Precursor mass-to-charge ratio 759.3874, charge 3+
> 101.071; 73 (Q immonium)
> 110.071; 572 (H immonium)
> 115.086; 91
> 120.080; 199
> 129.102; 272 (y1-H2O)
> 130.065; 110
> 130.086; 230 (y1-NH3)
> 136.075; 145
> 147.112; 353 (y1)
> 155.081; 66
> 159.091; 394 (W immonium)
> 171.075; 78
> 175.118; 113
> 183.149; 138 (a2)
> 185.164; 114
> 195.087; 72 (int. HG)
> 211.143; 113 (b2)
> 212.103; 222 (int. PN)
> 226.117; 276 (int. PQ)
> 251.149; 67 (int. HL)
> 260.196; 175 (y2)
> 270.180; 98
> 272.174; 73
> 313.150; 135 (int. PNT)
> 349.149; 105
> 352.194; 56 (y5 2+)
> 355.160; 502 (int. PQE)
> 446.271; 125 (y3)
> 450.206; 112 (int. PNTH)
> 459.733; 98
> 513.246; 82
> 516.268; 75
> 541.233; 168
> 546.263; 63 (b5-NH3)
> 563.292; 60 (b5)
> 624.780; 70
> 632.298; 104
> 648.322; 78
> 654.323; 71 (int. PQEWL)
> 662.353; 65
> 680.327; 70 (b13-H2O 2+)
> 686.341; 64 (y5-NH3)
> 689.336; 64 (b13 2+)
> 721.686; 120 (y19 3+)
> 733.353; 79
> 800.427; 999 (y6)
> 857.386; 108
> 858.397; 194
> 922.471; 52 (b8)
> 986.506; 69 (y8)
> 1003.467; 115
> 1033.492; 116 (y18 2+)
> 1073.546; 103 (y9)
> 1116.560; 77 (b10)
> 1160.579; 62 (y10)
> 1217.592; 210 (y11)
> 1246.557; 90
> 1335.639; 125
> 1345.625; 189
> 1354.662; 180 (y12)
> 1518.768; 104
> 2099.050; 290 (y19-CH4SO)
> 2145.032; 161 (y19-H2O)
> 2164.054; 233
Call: IPNTHLVM(ox)HGSSSVPQEWLK, almost certain, 99%
Elemental formula: C101H158N28O30S
Precursor error: -0.7 ppm
Matched intensity: 68%
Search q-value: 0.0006

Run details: The digestion used trypsin. Acquisition was done on Q Exactive. The peak lists were processed by MaxQuant, which moves fragments of known charge to their 1+ m/z.